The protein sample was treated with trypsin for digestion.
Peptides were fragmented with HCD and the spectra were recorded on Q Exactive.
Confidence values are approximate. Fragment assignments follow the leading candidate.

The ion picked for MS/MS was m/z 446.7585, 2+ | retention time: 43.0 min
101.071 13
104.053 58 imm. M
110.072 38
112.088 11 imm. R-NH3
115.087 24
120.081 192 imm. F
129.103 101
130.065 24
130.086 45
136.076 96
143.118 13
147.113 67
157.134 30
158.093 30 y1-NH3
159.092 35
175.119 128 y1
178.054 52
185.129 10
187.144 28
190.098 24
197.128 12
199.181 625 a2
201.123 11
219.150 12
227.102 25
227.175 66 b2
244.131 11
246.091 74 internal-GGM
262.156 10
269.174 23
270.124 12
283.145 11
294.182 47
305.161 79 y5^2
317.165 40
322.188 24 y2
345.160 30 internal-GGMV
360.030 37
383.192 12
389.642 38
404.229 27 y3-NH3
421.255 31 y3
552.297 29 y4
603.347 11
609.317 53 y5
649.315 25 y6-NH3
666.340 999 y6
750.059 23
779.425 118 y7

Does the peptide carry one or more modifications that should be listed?
No, none to report.

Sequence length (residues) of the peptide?
Residues: 8.

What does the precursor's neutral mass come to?
M = (m/z − 1.00728) × 2 = 891.502 Da.

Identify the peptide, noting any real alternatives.
  LIGGMVFR | secure